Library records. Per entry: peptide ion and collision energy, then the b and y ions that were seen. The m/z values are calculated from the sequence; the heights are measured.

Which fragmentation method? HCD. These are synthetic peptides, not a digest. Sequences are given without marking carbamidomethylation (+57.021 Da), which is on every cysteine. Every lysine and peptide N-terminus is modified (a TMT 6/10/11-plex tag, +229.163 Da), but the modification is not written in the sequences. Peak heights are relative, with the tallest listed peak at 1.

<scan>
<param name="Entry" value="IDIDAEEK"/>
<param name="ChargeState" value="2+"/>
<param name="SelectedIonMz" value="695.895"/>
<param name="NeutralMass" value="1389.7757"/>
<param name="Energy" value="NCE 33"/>
<mz>343.254 376.276 458.281 505.318 571.365 634.361 686.392 705.398 757.429 820.425 886.472 933.509 1015.515 1048.536</mz>
<y>0.460 0.450 1.000 0.300 0.180 0.160 0.890 0.810 0.110 0.250 0.160 0.310 0.110 0.270</y>
<annotation>"b(1)" "y(1)" "b(2)" "y(2)" "b(3)" "y(3)" "b(4)" "y(4)" "b(5)" "y(5)" "b(6)" "y(6)" "b(7)" "y(7)"</annotation>
</scan>

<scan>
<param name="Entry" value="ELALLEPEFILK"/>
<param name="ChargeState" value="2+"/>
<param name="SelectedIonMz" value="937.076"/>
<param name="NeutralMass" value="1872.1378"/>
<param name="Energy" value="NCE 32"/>
<mz>359.213 376.276 472.297 489.360 543.334 602.444 656.418 749.512 769.502 878.555 898.545 975.608 995.597 1104.650 1124.640 1217.734 1271.708 1330.818 1384.792 1401.855 1497.877 1514.940</mz>
<y>0.250 0.320 0.280 0.250 0.490 0.100 0.570 0.120 0.480 0.030 0.890 1.000 0.020 0.330 0.070 0.260 0.060 0.150 0.070 0.120 0.050 0.080</y>
<annotation>"b(1)" "y(1)" "b(2)" "y(2)" "b(3)" "y(3)" "b(4)" "y(4)" "b(5)" "y(5)" "b(6)" "y(6)" "b(7)" "y(7)" "b(8)" "y(8)" "b(9)" "y(9)" "b(10)" "y(10)" "b(11)" "y(11)"</annotation>
</scan>

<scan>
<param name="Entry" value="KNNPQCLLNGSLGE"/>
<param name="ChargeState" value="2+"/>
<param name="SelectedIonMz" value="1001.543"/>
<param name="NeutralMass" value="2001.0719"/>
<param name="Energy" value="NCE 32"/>
<mz>148.060 205.082 318.166 405.198 462.219 576.262 587.428 657.374 689.346 701.471 713.916 770.937 799.448 815.514 842.964 899.506 912.567 928.017 1040.625 1187.573 1200.656 1313.740 1426.824</mz>
<y>0.040 0.090 0.080 0.020 0.030 0.070 0.130 1.000 0.040 0.150 0.800 0.660 0.480 0.550 0.490 0.110 0.040 0.110 0.160 0.030 0.120 0.130 0.100</y>
<annotation>"y(1)" "y(2)" "y(3)" "y(4)" "y(5)" "y(6)" "b(1)" "b(7)++" "y(7)" "b(2)" "b(8)++" "b(9)++" "b(10)++" "b(3)" "b(11)++" "b(12)++" "b(4)" "b(13)++" "b(5)" "y(11)" "b(6)" "b(7)" "b(8)"</annotation>
</scan>

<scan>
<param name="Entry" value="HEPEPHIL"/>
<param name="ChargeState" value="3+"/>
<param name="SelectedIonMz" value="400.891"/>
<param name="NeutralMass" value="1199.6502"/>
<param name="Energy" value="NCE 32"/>
<mz>132.102 184.118 245.186 248.639 297.166 353.200 361.687 367.229 382.245 410.214 478.743 479.298 496.272 593.324 608.340 705.393 722.367 819.420</mz>
<y>0.050 0.170 0.090 0.180 0.310 0.070 0.230 1.000 0.110 0.380 0.220 0.220 0.620 0.020 0.010 0.050 0.390 0.070</y>
<annotation>"y(1)" "b(1)++" "y(2)" "b(2)++" "b(3)++" "y(6)++" "b(4)++" "b(1)" "y(3)" "b(5)++" "b(6)++" "y(4)" "b(2)" "b(3)" "y(5)" "y(6)" "b(4)" "b(5)"</annotation>
</scan>

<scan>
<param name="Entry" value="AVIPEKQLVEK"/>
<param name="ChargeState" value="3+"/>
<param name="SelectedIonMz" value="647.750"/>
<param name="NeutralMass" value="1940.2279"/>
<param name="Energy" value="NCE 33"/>
<mz>301.207 376.276 400.276 505.318 513.360 548.860 601.897 604.387 612.889 669.431 714.945 717.471 718.966 739.455 771.487 783.487 821.021</mz>
<y>0.250 0.125 0.375 0.125 0.500 0.125 0.500 0.250 0.250 0.250 1.000 0.125 0.125 0.125 0.250 0.125 0.250</y>
<annotation>"b(1)" "y(1)" "b(2)" "y(2)" "b(3)" "b(6)++" "y(6)++" "y(3)" "b(7)++" "b(8)++" "y(8)++" "y(4)" "b(9)++" "b(5)" "y(9)++" "b(10)++" "y(10)++"</annotation>
</scan>